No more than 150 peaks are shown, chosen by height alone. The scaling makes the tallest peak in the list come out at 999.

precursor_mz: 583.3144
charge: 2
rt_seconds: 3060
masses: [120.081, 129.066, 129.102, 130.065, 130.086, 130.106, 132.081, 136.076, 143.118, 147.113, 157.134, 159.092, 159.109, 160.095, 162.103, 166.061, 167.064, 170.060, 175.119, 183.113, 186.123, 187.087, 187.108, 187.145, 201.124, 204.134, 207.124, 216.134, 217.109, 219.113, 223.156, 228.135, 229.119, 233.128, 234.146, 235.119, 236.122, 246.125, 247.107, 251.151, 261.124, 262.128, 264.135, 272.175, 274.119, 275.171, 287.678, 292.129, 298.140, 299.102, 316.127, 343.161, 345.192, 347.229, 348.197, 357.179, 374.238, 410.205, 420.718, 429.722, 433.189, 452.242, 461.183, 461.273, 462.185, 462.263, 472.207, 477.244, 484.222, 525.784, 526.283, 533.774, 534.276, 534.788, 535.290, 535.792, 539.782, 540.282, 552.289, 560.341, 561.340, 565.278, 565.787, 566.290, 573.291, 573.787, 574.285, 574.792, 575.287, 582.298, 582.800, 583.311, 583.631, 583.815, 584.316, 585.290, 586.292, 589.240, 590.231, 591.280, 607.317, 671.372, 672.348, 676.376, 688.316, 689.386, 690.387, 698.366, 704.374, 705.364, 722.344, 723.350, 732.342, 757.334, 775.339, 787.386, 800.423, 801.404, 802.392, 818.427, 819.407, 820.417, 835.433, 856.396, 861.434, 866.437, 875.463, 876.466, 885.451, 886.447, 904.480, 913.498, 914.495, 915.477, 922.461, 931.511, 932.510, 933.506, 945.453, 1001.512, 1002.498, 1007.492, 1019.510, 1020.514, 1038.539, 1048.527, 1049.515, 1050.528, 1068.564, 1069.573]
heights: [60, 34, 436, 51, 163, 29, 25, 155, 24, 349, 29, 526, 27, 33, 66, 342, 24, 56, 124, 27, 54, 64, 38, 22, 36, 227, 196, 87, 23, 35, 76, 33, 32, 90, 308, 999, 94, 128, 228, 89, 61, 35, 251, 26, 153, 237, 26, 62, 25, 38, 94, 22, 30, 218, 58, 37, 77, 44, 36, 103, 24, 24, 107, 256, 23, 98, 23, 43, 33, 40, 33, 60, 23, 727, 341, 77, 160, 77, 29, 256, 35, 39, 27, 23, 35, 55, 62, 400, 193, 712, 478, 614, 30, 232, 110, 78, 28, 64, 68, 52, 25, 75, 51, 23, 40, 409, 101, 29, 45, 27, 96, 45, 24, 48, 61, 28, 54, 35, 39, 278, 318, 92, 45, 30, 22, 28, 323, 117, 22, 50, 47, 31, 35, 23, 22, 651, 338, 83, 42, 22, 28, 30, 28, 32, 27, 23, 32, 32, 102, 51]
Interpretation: PHLENLDLSK (secure, 99%)
Modifications: none
Error: +0.3 ppm
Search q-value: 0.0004
From protein: LRRCT domain-containing protein (LOC127367924, A0A8C4H426)
Protein positions: 171-180
Termini: one end was not made by the enzyme
Peaks accounted for: y1 147.113, y2 234.146, y3 347.229, y4 462.263, y6 689.386, y6²⁺ 345.192, y7 818.427, y8 931.511, y9 1068.564, y9²⁺ 534.788, b2 235.119, b3 348.197, b4 477.244, b5 591.280, b6 704.374, b7 819.407, b7²⁺ 410.205, b9 1019.510, y1-H2O 129.102, y1-NH3 130.086, y2-H2O 216.134, y6-H2O 671.372, y6-NH3 672.348, y7-H2O 800.423, y8-H2O 913.498, y8-NH3 914.495, y9-H2O²⁺ 525.784, b2-H2O 217.109, b7-H2O 801.404, b9-H2O 1001.512, b9-NH3 1002.498, a2 207.124, a6 676.376, p-NH3²⁺ 574.792, p²⁺ 583.311, LS-H2O internal 183.113, LS internal 201.124, HL-CO internal 223.156, NL internal 228.135, LD internal 229.119, HL internal 251.151, NLD internal 343.161, LEN internal 357.179, ENLD internal 472.207, y1-H2O 13C 130.106, b2 13C 236.122, y9-H2O²⁺ 13C 526.283, y9²⁺ 13C 535.290, y9²⁺ 13C2 535.792, p²⁺ 13C 583.815, p²⁺ 13C2 584.316, y6 13C 690.387, b7 13C 820.417, y8 13C 932.510, y8 13C2 933.506, b9 13C 1020.514, y9 13C 1069.573

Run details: Sample species: Dicentrarchus labrax. Conditions of this sample: material: blood serum. Peptides were generated by digestion with trypsin. The instrument was Orbitrap Exploris 480.